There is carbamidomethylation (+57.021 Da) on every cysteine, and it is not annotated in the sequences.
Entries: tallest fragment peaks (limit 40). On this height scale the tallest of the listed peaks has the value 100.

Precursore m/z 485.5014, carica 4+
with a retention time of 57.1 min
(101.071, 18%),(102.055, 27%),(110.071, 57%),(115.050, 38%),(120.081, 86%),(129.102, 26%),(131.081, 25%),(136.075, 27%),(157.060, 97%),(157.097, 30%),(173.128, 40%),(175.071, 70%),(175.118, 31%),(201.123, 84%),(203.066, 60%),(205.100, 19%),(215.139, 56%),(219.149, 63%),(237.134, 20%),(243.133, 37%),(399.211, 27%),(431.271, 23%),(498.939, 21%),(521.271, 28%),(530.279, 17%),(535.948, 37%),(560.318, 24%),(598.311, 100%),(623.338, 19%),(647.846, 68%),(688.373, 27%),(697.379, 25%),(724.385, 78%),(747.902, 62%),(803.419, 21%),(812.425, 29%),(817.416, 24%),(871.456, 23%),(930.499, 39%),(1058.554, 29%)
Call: SDLETVVHQLEQEKQR
P(correct): 0.99
PTMs: none | Chemical formula: C81H135N25O30 | Precursor mass error: -2.1 ppm | Cleavages seen: 13 of 15 | Source protein: Centrosomal protein of 135 kDa (CEP135, Q66GS9) | Protein positions: 390-405 | Organism: Homo sapiens | Measured neutral mass: 1937.976 Da
Ion assignments: 598.311 [y(9)(2+)] | 201.123 [internal TV] | 175.071 [a(2)] | 647.846 [y(10)(2+)] | 747.902 [y(12)(2+)] | 203.066 [b(2)] | 110.071 [imm H] | 215.139 [internal LE-28] | 173.128 [internal TV-28] | 930.499 [y(7)] | 243.133 [internal LE] | 175.118 [y(1)] | 812.425 [y(13)(2+)] | 1058.554 [y(8)] | 521.271 [y(8)-17(2+)] | 102.055 [imm E] | 688.373 [y(5)] | 399.211 [y(9)(3+)] | 697.379 [y(11)(2+)] | 817.416 [y(6)] | 560.318 [y(4)] | 431.271 [y(3)] | 498.939 [y(12)(3+)] | 803.419 [y(13)-18(2+)] | 237.134 [internal VH] | 101.071 [imm Q]

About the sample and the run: The sample material stems from Homo sapiens. Sample details: material: ejaculated spermatozoa. Protease: trypsin. Peptides were fragmented with HCD.